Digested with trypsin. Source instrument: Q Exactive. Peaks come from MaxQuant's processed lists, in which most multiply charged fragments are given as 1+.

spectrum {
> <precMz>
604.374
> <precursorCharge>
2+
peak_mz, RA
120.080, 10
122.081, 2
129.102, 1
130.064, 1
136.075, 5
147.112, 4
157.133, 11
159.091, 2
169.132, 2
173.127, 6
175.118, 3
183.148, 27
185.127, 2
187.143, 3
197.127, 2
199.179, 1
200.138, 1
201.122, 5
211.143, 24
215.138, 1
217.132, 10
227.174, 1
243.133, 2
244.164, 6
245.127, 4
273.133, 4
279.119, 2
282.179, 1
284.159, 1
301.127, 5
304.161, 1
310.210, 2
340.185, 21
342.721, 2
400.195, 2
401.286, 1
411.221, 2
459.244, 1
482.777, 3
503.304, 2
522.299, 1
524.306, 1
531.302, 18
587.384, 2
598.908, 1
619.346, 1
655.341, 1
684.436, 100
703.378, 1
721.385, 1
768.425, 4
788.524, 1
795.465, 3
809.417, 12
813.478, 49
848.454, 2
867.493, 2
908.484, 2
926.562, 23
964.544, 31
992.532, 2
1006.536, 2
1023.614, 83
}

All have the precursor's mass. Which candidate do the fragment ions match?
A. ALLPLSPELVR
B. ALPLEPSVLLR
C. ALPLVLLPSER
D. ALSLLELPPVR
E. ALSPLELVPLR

ALPLEPSVLLR, option B.

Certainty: 99%
Fragment matches: 157.133 = a(2); 175.118 = y(1); 183.148 = LP-CO internal; 185.127 = b(2); 199.179 = LL-CO internal; 211.143 = LP internal; 215.138 = LE-CO internal; 227.174 = LL internal; 243.133 = LE internal; 282.179 = b(3); 284.159 = PSV internal; 340.185 = PLE internal; 342.721 = y(6)(2+); 401.286 = y(3); 503.304 = y(9)-H2O(2+); 524.306 = b(5); 587.384 = y(5); 684.436 = y(6); 795.465 = y(7)-H2O; 813.478 = y(7); 926.562 = y(8); 1023.614 = y(9)